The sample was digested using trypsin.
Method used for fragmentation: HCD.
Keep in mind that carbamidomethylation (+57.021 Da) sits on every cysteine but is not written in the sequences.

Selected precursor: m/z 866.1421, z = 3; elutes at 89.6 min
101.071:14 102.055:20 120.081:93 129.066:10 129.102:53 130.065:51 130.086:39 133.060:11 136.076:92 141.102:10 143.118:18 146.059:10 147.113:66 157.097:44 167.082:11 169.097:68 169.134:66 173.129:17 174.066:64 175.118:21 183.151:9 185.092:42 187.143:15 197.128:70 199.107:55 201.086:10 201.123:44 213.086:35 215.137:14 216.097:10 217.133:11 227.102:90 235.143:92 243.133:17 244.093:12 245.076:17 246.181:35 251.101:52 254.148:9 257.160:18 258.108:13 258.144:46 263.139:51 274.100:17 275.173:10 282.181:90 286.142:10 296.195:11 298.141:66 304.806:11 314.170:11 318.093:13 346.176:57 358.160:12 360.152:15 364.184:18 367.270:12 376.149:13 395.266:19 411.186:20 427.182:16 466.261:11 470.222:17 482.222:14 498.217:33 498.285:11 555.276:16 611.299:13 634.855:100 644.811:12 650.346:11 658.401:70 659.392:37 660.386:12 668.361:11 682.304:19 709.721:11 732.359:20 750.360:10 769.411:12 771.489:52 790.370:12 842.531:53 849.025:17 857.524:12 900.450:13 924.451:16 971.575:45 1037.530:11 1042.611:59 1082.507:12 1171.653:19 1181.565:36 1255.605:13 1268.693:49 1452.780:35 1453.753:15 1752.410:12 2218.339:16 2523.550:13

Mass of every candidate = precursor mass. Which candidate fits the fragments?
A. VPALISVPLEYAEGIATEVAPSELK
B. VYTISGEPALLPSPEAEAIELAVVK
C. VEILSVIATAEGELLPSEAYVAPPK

B fits best.

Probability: 0.99
Fragment annotation:
634.855	y12++
136.076	immonium Y
235.143	a2
282.181	internal PAL
658.401	y6
298.141	internal EPA
147.113	y1
1042.611	y10
346.176	b3-H2O
842.531	y8
129.102	y1-H2O
771.489	y7
263.139	b2
1268.693	y12
258.144	internal ISG
971.575	y9
130.086	y1-NH3
246.181	y2
1452.780	y14
498.217	internal PEAEA
102.055	immonium E
411.186	internal PSPE
732.359	b7-H2O
395.266	internal PALL
1171.653	y11
364.184	b3
274.100	internal SGE
173.129	y3++
427.182	internal PEAE
482.222	internal PSPEA
900.450	b9-H2O
611.299	internal PEAEAI
314.170	internal EAI
750.360	b7